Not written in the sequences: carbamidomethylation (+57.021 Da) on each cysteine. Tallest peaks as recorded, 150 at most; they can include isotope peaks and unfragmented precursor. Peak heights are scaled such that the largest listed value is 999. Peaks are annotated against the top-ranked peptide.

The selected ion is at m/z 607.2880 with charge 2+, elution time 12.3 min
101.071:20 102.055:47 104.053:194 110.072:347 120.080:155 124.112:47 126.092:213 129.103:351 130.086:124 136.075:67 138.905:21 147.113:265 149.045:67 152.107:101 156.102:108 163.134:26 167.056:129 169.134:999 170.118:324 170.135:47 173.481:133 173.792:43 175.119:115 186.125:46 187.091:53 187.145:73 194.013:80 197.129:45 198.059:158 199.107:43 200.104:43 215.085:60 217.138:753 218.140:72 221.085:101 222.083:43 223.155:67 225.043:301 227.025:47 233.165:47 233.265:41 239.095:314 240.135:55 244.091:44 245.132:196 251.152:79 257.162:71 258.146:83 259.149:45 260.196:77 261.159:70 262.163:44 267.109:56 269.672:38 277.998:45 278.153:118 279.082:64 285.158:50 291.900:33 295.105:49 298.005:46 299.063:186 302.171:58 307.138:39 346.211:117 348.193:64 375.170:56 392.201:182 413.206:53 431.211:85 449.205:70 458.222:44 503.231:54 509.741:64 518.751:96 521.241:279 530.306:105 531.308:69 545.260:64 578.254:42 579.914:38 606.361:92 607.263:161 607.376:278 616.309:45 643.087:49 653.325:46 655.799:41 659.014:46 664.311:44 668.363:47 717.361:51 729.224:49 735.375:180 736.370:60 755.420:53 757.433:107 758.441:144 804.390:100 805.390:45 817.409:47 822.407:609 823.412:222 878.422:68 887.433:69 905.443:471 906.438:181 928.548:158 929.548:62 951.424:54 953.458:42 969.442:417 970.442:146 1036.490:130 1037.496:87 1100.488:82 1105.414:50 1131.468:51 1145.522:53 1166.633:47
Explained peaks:
  147.113 y1 +K
  278.153 y2 +M
  392.201 y3 +N
  521.241 y4 +E
  735.375 y5 +K(+86.04)
  822.407 y6 +S
  969.442 y7 +M(+15.99)
  1100.488 y8 +M
  245.132 b2 +LM
  129.103 y1-H2O
  130.086 y1-NH3
  375.170 y3-NH3
  503.231 y4-H2O
  717.361 y5-H2O
  804.390 y6-H2O
  905.443 y7-CH4SO
  951.424 y7-H2O
  1036.490 y8-CH4SO
  217.138 a2
  449.205 internal M(+15.99)SK(+86.04)
  545.260 internal SK(+86.04)EN
  578.254 internal M(+15.99)SK(+86.04)E
  102.055 E immonium
  104.053 M immonium
  218.140 a2 13C
  805.390 y6-H2O 13C
  823.412 y6 13C
  970.442 y7 13C
  1037.496 y8-CH4SO 13C
Candidate sequences:
- LMM(+15.99)SK(+86.04)ENMK, probability 90%
Precursor mass error: +5.1 ppm
Backbone bonds with an ion: 8 of 8
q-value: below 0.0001
Measured neutral mass: 1212.561 Da
Residues the ladder does not order: none

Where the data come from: Organism(s): Mus musculus. The proteins were cleaved with trypsin. MS instrument: Q Exactive Plus | fragmentation: HCD.